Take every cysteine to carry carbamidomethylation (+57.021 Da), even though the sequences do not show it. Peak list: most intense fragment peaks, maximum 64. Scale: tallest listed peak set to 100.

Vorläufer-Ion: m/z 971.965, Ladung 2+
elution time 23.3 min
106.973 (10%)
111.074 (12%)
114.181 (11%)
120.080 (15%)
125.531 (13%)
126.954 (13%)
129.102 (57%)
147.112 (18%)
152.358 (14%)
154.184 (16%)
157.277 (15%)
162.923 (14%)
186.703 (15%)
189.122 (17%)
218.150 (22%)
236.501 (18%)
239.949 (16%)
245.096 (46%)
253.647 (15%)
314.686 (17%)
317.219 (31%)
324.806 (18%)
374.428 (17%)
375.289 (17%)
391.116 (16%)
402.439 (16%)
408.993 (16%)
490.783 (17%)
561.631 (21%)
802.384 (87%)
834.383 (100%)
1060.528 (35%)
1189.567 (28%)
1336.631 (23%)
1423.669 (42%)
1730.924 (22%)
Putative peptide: FKPM[+15.9949]SFEDEENKQVAK, 99%
Mods: oxidation on M4; Elemental formula: C85H131N21O29S; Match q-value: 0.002
Explained peaks:
106.973 (10%) "?"
111.074 (12%) "?"
114.181 (11%) "?"
120.080 (15%) "immonium F"
125.531 (13%) "?"
126.954 (13%) "?"
129.102 (57%) "y1-H2O"
147.112 (18%) "y1"
152.358 (14%) "?"
154.184 (16%) "?"
157.277 (15%) "?"
162.923 (14%) "?"
186.703 (15%) "?"
189.122 (17%) "?"
218.150 (22%) "y2"
236.501 (18%) "?"
239.949 (16%) "?"
245.096 (46%) "?"
253.647 (15%) "?"
314.686 (17%) "?"
317.219 (31%) "y3"
324.806 (18%) "?"
374.428 (17%) "?"
375.289 (17%) "?"
391.116 (16%) "?"
402.439 (16%) "?"
408.993 (16%) "?"
490.783 (17%) "?"
561.631 (21%) "?"
802.384 (87%) "y14-CH4SO^2"
834.383 (100%) "y14^2"
1060.528 (35%) "y9"
1189.567 (28%) "y10"
1336.631 (23%) "y11"
1423.669 (42%) "y12"
1730.924 (22%) "?"

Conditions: organism=Prevotella intermedia ATCC 25611 = DSM 20706. Cells lysed and fractionated; SDS-PAGE into 12 gel segments, in-gel trypsin digestion; Dionex UHPLC with Orbitrap Fusion Lumos, FAIMS, HCD/CID/ETD/EThcD. Sample conditions: strain: ATCC 25611. The proteins had been digested by trypsin. The mass spectrometer was Orbitrap Fusion Lumos.